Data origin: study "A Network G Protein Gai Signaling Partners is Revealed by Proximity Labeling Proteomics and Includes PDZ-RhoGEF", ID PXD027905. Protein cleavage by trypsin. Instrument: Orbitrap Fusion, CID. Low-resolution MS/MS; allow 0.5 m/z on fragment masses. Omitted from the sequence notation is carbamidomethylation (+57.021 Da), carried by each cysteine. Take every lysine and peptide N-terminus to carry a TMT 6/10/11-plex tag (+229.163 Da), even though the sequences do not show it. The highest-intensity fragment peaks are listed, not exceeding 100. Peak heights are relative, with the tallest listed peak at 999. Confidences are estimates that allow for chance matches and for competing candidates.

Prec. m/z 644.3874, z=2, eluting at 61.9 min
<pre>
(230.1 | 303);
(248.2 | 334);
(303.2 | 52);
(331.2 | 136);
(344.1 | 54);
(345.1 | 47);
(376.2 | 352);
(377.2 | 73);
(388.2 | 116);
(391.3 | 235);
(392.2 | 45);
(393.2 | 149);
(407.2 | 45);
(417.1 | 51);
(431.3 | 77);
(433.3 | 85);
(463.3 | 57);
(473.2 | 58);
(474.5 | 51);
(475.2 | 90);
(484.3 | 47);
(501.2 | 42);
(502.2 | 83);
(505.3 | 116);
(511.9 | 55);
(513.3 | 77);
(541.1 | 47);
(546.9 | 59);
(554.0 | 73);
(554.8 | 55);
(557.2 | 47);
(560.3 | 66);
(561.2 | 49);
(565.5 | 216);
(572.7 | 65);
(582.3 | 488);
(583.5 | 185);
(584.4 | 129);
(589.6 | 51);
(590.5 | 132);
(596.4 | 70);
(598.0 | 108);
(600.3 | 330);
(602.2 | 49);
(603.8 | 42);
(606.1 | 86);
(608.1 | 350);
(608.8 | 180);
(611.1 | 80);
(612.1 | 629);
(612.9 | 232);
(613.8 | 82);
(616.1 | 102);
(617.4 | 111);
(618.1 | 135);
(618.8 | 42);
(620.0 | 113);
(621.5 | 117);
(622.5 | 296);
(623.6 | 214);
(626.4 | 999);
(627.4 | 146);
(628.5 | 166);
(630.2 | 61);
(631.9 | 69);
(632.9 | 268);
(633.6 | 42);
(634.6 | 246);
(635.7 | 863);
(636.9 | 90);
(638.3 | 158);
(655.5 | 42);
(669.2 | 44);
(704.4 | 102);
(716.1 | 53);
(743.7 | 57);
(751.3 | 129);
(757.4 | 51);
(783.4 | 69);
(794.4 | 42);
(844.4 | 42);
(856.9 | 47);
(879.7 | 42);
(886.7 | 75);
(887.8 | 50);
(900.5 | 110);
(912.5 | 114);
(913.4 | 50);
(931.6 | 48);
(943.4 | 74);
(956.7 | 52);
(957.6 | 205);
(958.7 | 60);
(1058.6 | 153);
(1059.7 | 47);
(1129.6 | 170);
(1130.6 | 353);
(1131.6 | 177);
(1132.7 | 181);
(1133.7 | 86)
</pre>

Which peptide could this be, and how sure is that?
1. TGPVAQEK [secure]

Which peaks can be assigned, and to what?
376.2 y1
505.3 y2
704.4 y4
900.5 y6
957.6 y7
331.2 b1
388.2 b2
655.5 b5
783.4 b6
912.5 b7
303.2 a1
635.7 parent-H2O++
377.2 y1 isotope
913.4 b7 isotope
958.7 y7 isotope

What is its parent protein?
Protein AF-10 (MLLT10, P55197), residues 1060 to 1067.

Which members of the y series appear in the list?
y1, y2, y4, y6 and y7.